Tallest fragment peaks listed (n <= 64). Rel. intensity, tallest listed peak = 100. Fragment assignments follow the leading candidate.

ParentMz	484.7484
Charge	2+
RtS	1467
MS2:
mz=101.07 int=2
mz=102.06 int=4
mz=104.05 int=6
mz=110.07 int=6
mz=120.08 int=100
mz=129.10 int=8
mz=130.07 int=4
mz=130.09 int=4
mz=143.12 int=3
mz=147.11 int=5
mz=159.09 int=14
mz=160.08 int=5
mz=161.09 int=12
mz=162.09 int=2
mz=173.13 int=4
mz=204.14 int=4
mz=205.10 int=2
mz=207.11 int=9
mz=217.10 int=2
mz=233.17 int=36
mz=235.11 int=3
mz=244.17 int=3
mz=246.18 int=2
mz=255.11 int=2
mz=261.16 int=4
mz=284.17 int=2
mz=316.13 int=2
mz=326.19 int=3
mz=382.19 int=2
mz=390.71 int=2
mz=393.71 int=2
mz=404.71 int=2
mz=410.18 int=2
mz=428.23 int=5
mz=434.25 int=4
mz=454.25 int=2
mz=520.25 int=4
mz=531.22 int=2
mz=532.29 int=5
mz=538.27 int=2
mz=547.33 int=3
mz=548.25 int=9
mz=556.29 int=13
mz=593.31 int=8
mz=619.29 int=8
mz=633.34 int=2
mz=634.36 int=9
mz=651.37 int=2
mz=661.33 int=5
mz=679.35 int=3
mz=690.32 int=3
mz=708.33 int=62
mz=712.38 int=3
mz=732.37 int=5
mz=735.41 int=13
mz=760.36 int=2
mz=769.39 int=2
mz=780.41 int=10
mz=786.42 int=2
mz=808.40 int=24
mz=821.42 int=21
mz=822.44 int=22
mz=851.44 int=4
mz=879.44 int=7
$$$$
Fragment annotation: 161.09 (y2), 593.31 (y5), 708.33 (y6), 821.42 (y7), 261.16 (b2), 532.29 (b4), 679.35 (b5), 808.40 (b6), 404.71 (b6(2+)), 879.44 (b7), 690.32 (y6-H2O), 233.17 (a2), 651.37 (a5), 780.41 (a6), 851.44 (a7), 548.25 (internal DRFE), 102.06 (immonium E), 120.08 (immonium F)
First choice: FIDRFEAA - high, 99%
Molecular formula: C45H65N11O13
Intensity explained: 60%
Bonds covered: 7 of 7
Observed mass: 967.482 Da
Residues whose order the peaks leave open: none

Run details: Protease: trypsin. For these measurements the instrument was Orbitrap Exploris 480 and fragmentation was done by HCD.